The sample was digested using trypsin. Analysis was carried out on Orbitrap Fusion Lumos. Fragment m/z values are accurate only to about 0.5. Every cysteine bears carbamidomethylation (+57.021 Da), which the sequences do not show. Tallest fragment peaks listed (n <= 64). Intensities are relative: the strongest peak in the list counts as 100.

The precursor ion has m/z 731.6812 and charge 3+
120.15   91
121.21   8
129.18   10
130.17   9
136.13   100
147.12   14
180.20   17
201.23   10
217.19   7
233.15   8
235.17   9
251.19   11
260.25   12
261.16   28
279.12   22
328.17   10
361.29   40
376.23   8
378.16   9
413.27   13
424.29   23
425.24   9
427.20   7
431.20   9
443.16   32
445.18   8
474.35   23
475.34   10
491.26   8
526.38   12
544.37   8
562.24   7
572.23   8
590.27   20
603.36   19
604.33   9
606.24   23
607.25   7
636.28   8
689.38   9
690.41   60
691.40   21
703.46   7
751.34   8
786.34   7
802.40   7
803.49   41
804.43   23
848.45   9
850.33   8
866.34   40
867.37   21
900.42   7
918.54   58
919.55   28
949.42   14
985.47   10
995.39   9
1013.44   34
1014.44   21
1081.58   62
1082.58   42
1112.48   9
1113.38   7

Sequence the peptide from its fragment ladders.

The precursor m/z of 731.6812 at charge 3+ translates to a neutral mass of 2192.022 Da.

y series (read from the C-terminus; start 19.018, water plus a proton):
y1 147.12: +128.10 = K/Q
y2 260.25: +113.13 = L/I
y3 361.29: +101.04 = T
y4 474.35: +113.06 = L/I
y5 603.36: +129.01 = E
y6 690.41: +87.05 = S
y7 803.49: +113.08 = L/I
y8 918.54: +115.05 = D
y9 1081.58: +163.04 = Y
Gap from the last y ion to MH+: 1111.45 = residues not identified by this step

We read the b series from the N-terminus, starting from a proton (1.007):
b2 261.16: +260.15 = possibly E + M, or F + L/I, or L/I + M(+15.99), or P + Y (order not shown)
b3 424.29: +163.13 = Y
b5 636.28: +211.99 = possibly D + P, or L/I + V (order not shown)
b6 751.34: +115.06 = D
b7 866.34: +115.00 = D
b8 1013.44: +147.10 = F
b9 1112.48: +99.04 = V

Together the steps give <gap 260.15>Y<gap 211.99>DDFVYDLSELTL(K/Q), with each open stretch written as its mass. Leu and Ile weigh the same, so both are written L.

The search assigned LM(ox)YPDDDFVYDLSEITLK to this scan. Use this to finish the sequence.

LM(ox) accounts for the 260.15 gap (calc. 260.119).
PD accounts for the 211.99 gap (calc. 212.080).
The whole peptide comes to 2192.024 Da, against 2192.022 measured.

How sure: 0.99
Peak labels:
120.15 immonium F
129.18 y1-H2O
136.13 immonium Y
147.12 y1
233.15 a2
260.25 y2
261.16 b2
361.29 y3
424.29 b3
425.24 b3 13C
474.35 y4
475.34 y4 13C
603.36 y5
604.33 y5 13C
636.28 b5
690.41 y6
691.40 y6 13C
751.34 b6
803.49 y7
804.43 y7 13C
866.34 b7
867.37 b7 13C
900.42 y8-H2O
918.54 y8
919.55 y8 13C
995.39 b8-H2O
1013.44 b8
1014.44 b8 13C
1081.58 y9
1082.58 y9 13C
1112.48 b9
1113.38 b9 13C